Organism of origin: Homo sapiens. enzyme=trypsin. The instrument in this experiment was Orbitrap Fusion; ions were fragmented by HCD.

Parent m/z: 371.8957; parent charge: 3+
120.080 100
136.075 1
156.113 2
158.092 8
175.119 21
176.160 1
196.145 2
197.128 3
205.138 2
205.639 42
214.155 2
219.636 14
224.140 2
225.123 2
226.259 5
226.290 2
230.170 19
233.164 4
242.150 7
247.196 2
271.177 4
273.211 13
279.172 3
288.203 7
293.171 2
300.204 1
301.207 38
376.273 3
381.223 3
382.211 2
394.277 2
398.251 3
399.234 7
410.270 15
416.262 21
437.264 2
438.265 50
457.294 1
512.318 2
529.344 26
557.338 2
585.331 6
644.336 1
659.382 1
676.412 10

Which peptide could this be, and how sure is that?
1) (tmt)-AHFLQLR, high, 99%

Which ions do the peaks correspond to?
Imm-F 120.080
y1-NH3 158.092
y1 175.119
internal LQ-CO 214.155
b2++ 219.636
tag ion 230.170
internal LQ 242.150
y2-NH3 271.177
a1 273.211
y2 288.203
b3++ 293.171
b1 301.207
y3-H2O 398.251
y3-NH3 399.234
a2 410.270
y3 416.262
b2 438.265
y4-NH3 512.318
y4 529.344
a3 557.338
b3 585.331
y5-NH3 659.382
y5 676.412